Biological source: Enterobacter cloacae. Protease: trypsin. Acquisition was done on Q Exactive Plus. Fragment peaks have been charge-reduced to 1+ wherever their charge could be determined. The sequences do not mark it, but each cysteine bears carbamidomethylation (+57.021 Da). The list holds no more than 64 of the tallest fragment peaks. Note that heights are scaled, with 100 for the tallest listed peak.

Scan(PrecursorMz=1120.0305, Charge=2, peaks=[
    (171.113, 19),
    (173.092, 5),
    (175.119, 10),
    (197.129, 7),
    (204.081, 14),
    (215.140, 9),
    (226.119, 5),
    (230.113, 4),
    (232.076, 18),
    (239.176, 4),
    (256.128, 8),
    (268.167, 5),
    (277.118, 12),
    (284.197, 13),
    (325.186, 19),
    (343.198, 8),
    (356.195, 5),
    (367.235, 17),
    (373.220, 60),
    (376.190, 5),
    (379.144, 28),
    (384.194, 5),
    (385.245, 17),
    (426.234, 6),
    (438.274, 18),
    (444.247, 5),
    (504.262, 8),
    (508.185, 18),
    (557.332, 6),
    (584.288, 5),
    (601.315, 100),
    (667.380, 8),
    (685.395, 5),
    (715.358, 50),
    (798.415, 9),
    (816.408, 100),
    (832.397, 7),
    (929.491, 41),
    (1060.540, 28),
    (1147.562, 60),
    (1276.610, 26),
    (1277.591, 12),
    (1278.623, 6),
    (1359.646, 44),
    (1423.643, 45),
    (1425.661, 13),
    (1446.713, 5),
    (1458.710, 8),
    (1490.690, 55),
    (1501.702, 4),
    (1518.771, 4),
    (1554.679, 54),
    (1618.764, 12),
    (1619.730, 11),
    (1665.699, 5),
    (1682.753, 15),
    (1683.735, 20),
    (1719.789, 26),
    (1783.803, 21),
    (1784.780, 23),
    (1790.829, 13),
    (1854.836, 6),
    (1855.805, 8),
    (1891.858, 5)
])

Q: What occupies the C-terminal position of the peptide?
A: Arginine, written R.

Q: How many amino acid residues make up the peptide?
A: 20 amino acid residues.

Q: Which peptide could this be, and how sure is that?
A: AVITATQMM(ox)ESMITNPMPTR
Probability: 99%

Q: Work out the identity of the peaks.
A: 816.408: y7+ | 601.315: y5+ | 373.220: y3+ | 1147.562: y10+ | 1490.690: y13-CH4SO+ | 1554.679: y13+ | 715.358: y6+ | 1359.646: y12-CH4SO+ | 929.491: y8+ | 1060.540: y9+ | 1719.789: y15-CH4SO+ | 1276.610: y11+ | 1783.803: y15+ | 171.113: b2+ | 438.274: b5-H2O+ | 385.245: b4+ | 367.235: b4-H2O+ | 1682.753: y14+ | 1790.829: y16-CH4SO+ | 284.197: b3+ | 175.119: y1+ | 798.415: b8-H2O+ | 215.140: internal-IT | 667.380: b7-H2O+ | 504.262: y4+ | 197.129: internal-IT-H2O | 426.234: internal-ITNP | 1854.836: y16+ | 557.332: b6+ | 173.092: internal-TA | 356.195: y3-NH3+ | 584.288: y5-NH3+ | 685.395: b7+ | 1665.699: y14-NH3+ | 230.113: internal-TQ

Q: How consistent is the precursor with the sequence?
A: A theoretical m/z of 1120.0331 puts the error at -2.3 ppm.